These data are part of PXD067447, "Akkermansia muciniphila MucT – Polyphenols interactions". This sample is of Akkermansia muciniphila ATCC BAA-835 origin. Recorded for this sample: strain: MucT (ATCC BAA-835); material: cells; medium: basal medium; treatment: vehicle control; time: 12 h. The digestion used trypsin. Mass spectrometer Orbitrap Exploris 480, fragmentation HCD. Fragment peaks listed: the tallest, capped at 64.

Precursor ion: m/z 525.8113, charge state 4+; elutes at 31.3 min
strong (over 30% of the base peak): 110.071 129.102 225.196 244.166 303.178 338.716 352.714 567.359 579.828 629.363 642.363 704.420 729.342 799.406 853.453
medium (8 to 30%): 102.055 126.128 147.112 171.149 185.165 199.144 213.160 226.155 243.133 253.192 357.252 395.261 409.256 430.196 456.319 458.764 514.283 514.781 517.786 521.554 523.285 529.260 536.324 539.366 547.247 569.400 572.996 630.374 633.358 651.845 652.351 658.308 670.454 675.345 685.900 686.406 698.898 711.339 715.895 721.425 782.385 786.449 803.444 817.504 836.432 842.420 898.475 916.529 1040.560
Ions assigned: E immonium (102.055) | H immonium (110.071) | y(1)-H2O (129.102) | y(1) (147.112) | y(2)-H2O (226.155) | y(2) (244.166) | b(6)++ (352.714) | y(3) (357.252) | b(7)++ (409.256) | y(4) (456.319) | parent-NH3++++ (521.554) | y(10)++ (536.324) | a(5) (539.366) | b(5) (567.359) | y(5) (569.400) | y(12)-H2O++ (633.358) | y(12)++ (642.363) | b(12)++ (651.845) | b(12)++ isotope (652.351) | y(6) (670.454) | b(6)-H2O (686.406) | y(13)++ (698.898) | b(6) (704.420) | b(13)++ (715.895) | b(7) (817.504)
Peptide matches:
#1 PRLSIHLPDGSEKTIVLPK | 0.99
Elemental formula: C95H162N26O27
Error: +2.8 ppm
Cleavages seen: 11 of 18
Protein: FHA domain containing protein (Amuc_0726, B2UQ28)
Location: 2-20
Apparently also in the isolation window: KGDEVEAIVLEIKKEDQR, charge 4, m/z 525.54; its peaks: y(2) (303.178) | b(4) (430.196) | b(5) (529.260) | y(4) (547.247) | b(6) (658.308) | y(5) (675.345) | b(7) (729.342)